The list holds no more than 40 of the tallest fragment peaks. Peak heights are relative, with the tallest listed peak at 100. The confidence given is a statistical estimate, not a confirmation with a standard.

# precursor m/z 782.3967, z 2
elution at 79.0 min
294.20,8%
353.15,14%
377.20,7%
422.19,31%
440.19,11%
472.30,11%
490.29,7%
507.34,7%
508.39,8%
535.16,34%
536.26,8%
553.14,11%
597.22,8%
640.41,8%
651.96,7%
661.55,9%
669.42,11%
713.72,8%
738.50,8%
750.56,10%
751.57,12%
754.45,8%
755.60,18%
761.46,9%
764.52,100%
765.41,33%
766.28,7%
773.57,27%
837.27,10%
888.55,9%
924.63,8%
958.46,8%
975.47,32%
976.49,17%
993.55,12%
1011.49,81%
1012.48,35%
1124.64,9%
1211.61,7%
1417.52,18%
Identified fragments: {"353.15": "b3", "422.19": "b4-H2O", "440.19": "b4", "535.16": "b5-H2O", "553.14": "b5", "597.22": "y11-H2O^2", "640.41": "b6", "661.55": "y12-H2O^2", "750.56": "y6", "773.57": "precursor-H2O^2", "837.27": "y7", "924.63": "y8", "993.55": "y9-H2O", "1011.49": "y9", "1012.48": "y9 13C", "1124.64": "y10", "1211.61": "y11", "1417.52": "b13"}
Interpretation: [Gln->pyro-Glu]-QLQSISSSFDDLIK (prob. 50%) or [Gln->pyro-Glu]-QLQSLSSSFDDLIK (prob. 50%)
Measured neutral mass: 1562.779 Da

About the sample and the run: Digestion protease: trypsin. Which instrument and fragmentation? LTQ Orbitrap Velos and CID. Fragment m/z values are accurate only to about 0.5.